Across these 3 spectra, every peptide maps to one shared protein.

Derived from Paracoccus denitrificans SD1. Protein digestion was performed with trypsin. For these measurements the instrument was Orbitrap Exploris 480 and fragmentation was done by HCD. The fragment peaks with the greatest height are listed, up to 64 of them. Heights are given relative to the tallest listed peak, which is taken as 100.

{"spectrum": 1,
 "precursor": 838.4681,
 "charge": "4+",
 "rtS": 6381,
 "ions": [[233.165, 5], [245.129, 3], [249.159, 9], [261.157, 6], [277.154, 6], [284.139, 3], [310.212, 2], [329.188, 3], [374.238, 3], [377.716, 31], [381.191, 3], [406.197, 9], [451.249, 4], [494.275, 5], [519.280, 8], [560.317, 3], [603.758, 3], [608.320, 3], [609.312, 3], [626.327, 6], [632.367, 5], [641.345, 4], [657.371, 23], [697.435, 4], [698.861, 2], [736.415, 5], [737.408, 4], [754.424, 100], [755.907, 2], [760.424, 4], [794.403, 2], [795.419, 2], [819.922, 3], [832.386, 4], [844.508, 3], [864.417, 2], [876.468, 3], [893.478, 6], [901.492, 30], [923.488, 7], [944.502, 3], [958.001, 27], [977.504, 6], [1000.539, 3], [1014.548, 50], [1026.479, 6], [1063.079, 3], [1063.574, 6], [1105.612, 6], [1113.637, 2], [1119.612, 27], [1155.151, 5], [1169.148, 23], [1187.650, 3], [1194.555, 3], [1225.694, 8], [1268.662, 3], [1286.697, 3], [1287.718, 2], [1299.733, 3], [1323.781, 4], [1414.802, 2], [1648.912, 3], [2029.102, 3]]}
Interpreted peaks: 261.157 y2, 374.238 y3, 560.317 y4, 657.371 y5, 329.188 y5^2, 754.424 y6, 377.716 y6^2, 901.492 y7, 451.249 y7^2, 1113.637 y9, 1323.781 y11, 277.154 b2, 406.197 b3, 519.280 b4, 632.367 b5, 760.424 b6, 923.488 b7, 893.478 b15^2, 958.001 b16^2, 1014.548 b17^2, 1063.079 b18^2, 1119.612 b19^2, 1169.148 b20^2, 1225.694 b21^2, 1287.718 y22-NH3^2, 249.159 a2, 245.129 internal FP, 284.139 internal PW, 310.212 internal PLV, 381.191 internal PPW, 494.275 internal PPWI, 608.320 internal PPWIN, 1063.574 b18^2 isotope
Putative peptide: LYELIQYKPTTAQVHEIPLVIFPPWINK
Reliability: very high

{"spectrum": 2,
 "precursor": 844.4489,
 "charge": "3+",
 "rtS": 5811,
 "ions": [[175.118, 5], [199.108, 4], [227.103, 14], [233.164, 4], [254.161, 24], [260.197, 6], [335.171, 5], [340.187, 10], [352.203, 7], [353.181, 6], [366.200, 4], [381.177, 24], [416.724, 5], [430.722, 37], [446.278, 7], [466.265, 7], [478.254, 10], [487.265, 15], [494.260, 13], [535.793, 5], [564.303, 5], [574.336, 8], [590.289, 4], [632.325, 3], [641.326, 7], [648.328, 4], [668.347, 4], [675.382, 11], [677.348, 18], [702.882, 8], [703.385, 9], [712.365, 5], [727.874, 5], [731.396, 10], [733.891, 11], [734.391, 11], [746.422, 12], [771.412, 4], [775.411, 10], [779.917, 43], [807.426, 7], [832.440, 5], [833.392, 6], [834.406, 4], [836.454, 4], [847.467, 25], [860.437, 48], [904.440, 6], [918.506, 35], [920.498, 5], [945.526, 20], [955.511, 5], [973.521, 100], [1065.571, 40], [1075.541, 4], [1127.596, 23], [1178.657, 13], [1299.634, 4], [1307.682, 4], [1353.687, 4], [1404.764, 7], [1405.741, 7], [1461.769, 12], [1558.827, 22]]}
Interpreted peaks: 260.197 y2, 446.278 y3, 574.336 y5, 675.382 y6, 746.422 y7, 847.467 y8, 918.506 y9, 1065.571 y10, 1178.657 y11, 1404.764 y13, 702.882 y13^2, 1461.769 y14, 1558.827 y15, 779.917 y15^2, 836.454 y16^2, 254.161 b2, 478.254 b4, 632.325 b6, 731.396 b7, 366.200 b7^2, 860.437 b8, 430.722 b8^2, 973.521 b9, 487.265 b9^2, 535.793 b10^2, 1127.596 b11, 564.303 b11^2, 1353.687 b13, 677.348 b13^2, 733.891 b14^2, 807.426 b15^2, 771.412 y15-NH3^2, 955.511 b9-H2O, 668.347 b13-H2O^2, 832.440 a8, 945.526 a9, 199.108 internal PE-CO, 227.103 internal PE, 340.187 internal ELP, 381.177 internal PGPE, 494.260 internal PGPEL, 641.326 internal PGPELF, 703.385 y13^2 isotope, 734.391 b14^2 isotope
Putative peptide: RPHSPGVELPGPELFATATGAWIK
Reliability: very high

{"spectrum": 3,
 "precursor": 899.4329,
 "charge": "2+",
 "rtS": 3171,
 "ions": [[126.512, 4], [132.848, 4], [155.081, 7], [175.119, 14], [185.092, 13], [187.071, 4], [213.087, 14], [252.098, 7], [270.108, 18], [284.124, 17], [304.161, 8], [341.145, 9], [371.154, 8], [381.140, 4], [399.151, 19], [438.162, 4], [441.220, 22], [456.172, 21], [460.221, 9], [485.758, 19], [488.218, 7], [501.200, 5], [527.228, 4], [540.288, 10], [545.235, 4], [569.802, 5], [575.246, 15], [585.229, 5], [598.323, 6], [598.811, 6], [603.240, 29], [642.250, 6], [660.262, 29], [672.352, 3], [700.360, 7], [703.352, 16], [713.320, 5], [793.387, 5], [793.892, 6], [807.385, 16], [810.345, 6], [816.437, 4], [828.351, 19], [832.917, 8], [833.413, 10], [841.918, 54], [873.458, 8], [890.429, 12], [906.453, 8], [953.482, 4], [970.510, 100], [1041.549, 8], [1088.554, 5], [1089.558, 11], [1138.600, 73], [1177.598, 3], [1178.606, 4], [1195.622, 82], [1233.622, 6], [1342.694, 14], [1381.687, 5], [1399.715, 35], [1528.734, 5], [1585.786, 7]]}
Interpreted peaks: 175.119 y1, 304.161 y2, 441.220 y3, 540.288 y4, 703.352 y5, 816.437 y6, 873.458 y7, 970.510 y8, 485.758 y8^2, 1041.549 y9, 1138.600 y10, 569.802 y10^2, 1195.622 y11, 1342.694 y12, 1399.715 y13, 700.360 y13^2, 1585.786 y15, 793.387 y15^2, 841.918 y16^2, 213.087 b2, 270.108 b3, 399.151 b4, 456.172 b5, 603.240 b6, 660.262 b7, 828.351 b9, 953.482 y8-NH3, 832.917 y16-H2O^2, 252.098 b3-H2O, 381.140 b4-H2O, 438.162 b5-H2O, 585.229 b6-H2O, 642.250 b7-H2O, 810.345 b9-H2O, 185.092 a2, 371.154 a4, 575.246 a6, 890.429 prec-H2O^2, 155.081 internal PG, 187.071 internal GE, 284.124 internal PGE, 341.145 internal PGEG, 545.235 internal PGEGFG, 793.892 y15^2 isotope, 833.413 y16-H2O^2 isotope
Putative peptide: DPGEGFGPAPGLYVHER
Reliability: very high

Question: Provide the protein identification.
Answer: Poly(R)-hydroxyalkanoic acid synthase, class I (Pden_0958, A1B0M5).

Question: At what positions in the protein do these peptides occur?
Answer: RPHSPGVELPGPELFATATGAWIK (219-242), LYELIQYKPTTAQVHEIPLVIFPPWINK (416-443), DPGEGFGPAPGLYVHER (756-772).

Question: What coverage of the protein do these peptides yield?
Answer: Out of 773 residues, 69; that is 9%.